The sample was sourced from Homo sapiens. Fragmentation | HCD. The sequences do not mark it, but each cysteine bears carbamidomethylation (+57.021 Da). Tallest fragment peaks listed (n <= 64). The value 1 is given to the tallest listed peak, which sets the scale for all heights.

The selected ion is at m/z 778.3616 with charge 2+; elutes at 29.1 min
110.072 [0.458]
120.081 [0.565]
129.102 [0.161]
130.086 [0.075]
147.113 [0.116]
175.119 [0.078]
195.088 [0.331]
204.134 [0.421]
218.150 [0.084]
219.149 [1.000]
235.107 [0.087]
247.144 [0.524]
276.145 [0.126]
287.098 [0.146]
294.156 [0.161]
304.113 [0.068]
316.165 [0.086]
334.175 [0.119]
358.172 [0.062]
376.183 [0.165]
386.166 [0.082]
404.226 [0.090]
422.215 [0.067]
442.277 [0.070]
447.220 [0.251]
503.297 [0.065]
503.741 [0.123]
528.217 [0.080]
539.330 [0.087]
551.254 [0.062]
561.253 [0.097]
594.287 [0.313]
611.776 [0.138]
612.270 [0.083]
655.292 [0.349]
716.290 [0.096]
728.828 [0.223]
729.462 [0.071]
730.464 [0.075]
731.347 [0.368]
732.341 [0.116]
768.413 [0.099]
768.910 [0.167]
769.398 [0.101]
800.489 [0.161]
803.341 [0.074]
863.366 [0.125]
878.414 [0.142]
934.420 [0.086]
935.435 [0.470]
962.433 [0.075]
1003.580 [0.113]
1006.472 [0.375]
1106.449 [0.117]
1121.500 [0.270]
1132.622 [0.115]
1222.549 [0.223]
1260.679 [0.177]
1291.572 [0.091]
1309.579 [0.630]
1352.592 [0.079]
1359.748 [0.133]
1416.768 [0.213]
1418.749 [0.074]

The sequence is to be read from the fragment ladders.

Neutral precursor mass: 1554.709 Da, from m/z 778.3616 at charge 2+.

y ions, from the C-terminus, starting at water plus a proton (19.018):
y1 147.113: +128.095 = K
y2 204.134: +57.021 = G
y4 376.183: +172.049 = a gap that could be D + G
y5 447.220: +71.037 = A
y6 594.287: +147.067 = F
y7 731.347: +137.060 = H
y8 878.414: +147.067 = F
y9 935.435: +57.021 = G
y10 1006.472: +71.037 = A
y11 1121.500: +115.028 = D
y12 1222.549: +101.049 = T
y13 1309.579: +87.030 = S
Mass difference, last y ion to MH+: 246.14 = a gap that could be F + V

In the b series, reading runs from the N-terminus and begins at a proton (1.007):
b2 247.144: +246.137 = a gap that could be F + V
b3 334.175: +87.031 = S
b? 962.433: +628.258 = unidentified residues
b? 1352.592: +390.159 = unidentified residues
Gap between the last b ion and the whole peptide (MH+, less water): 185.11 = a gap that could be G + K

Combined: [246.137 Da]STDAGFHFA[172.049 Da]GK. These steps give only the mass of each gap.

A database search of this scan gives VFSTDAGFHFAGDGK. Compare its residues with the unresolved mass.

The gap of 246.137 is VF, calculated 246.137.
The gap of 172.049 is GD, calculated 172.048.
Its calculated mass is 1554.710 Da, and the precursor gives 1554.709.

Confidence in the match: 99%
Peak labels:
m/z 147.113: y1
m/z 204.134: y2
m/z 376.183: y4
m/z 447.220: y5
m/z 594.287: y6
m/z 731.347: y7
m/z 878.414: y8
m/z 935.435: y9
m/z 1006.472: y10
m/z 503.741: y10^2
m/z 1121.500: y11
m/z 561.253: y11^2
m/z 1222.549: y12
m/z 611.776: y12^2
m/z 1309.579: y13
m/z 655.292: y13^2
m/z 728.828: y14^2
m/z 247.144: b2
m/z 334.175: b3
m/z 962.433: b9
m/z 1352.592: b13
m/z 129.102: y1-18
m/z 130.086: y1-17
m/z 358.172: y4-18
m/z 1291.572: y13-18
m/z 316.165: b3-18
m/z 219.149: a2
m/z 235.107: int FS
m/z 304.113: int STD
m/z 110.072: imm. H
m/z 120.081: imm. F
Likely also present: HGVQECILLVTQR, charge 2, m/z 776.91; its peaks: y1 175.119, b2 195.088, b3 294.156, y3 404.226, b4 422.215, y4 503.297, b5 551.254, y6 729.462